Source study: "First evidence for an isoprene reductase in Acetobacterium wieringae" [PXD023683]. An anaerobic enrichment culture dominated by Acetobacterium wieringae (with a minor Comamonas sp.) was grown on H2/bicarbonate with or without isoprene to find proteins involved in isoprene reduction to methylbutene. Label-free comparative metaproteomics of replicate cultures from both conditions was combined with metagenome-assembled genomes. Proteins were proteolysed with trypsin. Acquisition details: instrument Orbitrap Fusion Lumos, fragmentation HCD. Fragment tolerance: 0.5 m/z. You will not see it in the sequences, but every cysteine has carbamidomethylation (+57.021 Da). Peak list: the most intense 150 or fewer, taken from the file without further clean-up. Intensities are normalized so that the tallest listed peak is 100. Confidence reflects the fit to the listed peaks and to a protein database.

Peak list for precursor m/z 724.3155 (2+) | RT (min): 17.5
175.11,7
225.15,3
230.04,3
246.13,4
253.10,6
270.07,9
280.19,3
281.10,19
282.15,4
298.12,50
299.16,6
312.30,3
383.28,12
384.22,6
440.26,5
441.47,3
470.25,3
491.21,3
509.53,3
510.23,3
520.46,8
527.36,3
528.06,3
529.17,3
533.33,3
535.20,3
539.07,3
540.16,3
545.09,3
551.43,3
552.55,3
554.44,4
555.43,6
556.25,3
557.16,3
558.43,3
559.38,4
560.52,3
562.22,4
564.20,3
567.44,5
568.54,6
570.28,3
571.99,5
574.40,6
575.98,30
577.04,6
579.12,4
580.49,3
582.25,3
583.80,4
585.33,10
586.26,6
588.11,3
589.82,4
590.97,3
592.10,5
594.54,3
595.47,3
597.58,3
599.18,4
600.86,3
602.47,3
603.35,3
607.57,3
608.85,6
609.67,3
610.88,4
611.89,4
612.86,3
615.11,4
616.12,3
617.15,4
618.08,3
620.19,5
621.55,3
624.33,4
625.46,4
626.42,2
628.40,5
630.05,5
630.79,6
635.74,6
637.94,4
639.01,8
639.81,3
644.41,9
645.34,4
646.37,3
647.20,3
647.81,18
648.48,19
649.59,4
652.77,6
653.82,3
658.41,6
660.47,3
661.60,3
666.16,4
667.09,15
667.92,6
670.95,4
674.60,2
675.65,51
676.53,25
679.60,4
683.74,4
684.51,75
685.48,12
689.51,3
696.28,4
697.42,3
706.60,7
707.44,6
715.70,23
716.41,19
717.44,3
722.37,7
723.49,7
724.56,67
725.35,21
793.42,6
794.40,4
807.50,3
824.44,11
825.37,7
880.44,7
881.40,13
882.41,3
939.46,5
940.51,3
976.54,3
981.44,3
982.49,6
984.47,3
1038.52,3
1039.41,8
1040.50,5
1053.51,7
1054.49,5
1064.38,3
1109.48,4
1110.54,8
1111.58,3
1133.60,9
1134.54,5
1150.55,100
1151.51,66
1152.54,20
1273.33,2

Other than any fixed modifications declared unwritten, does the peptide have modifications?
Modifications to report: none.

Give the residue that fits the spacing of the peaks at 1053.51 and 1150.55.
Spacing 97.04 -> proline (P), residue mass 97.05.

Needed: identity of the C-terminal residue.
Arginine, R.

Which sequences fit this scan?
- CHPNDQQQGAHR (secure)

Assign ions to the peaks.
{"175.11": "y1", "270.07": "a2", "280.19": "b2-H2O", "281.10": "b2-NH3", "298.12": "b2", "312.30": "y2", "383.28": "y3", "440.26": "y4", "491.21": "b4-H2O", "575.98": "y10²⁺", "624.33": "b5", "644.41": "y11²⁺", "696.28": "y6", "824.44": "y7", "825.37": "y7 13C", "880.44": "b7", "939.46": "y8", "940.51": "y8 13C", "1053.51": "y9", "1054.49": "y9 13C", "1133.60": "y10-NH3", "1134.54": "y10-NH3 13C", "1150.55": "y10", "1151.51": "y10 13C"}

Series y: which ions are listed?
y1, y2, y3, y4, y6, y7, y8, y9, y10 and y11.

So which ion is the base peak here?
That's y10 at m/z 1150.55, in other words the last 10 residues (PNDQQQGAHR), charge 1+.

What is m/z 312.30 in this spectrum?
m/z 312.30 = y2; the last 2 residues (HR), charge 1+.